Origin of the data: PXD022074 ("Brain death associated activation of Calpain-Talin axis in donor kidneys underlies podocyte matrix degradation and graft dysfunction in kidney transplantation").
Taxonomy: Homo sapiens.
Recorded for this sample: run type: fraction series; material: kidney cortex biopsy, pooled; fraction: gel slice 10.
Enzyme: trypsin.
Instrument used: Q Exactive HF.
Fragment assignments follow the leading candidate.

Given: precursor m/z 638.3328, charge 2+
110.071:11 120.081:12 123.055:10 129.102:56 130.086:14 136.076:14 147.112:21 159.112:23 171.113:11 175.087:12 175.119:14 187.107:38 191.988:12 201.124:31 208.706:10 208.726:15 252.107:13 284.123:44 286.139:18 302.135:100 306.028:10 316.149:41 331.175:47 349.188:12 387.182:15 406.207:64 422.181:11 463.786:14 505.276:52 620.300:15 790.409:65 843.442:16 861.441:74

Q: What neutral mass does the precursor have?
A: In daltons, 1274.651, from (m/z − 1.00728) × 2.

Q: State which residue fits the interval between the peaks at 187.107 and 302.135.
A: The difference is 115.028, which corresponds to aspartate (D), residue mass 115.027.

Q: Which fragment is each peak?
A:
m/z 129.102: y1-18
m/z 130.086: y1-17
m/z 147.112: y1
m/z 159.112: a2
m/z 171.113: internal GL
m/z 187.107: b2
m/z 284.123: b3-18
m/z 286.139: internal GLD
m/z 302.135: b3
m/z 316.149: internal SDL
m/z 331.175: y2-18
m/z 349.188: y2
m/z 406.207: y3
m/z 505.276: y4
m/z 620.300: y5
m/z 790.409: y7
m/z 843.442: y8-18
m/z 861.441: y8

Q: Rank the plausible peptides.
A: VSDLAGLDVGW[Oxidation]K
Match confidence: 90%

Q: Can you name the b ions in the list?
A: b2 and b3.

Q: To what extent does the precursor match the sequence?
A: The theoretical m/z is 638.3326, which gives an error of +0.3 ppm.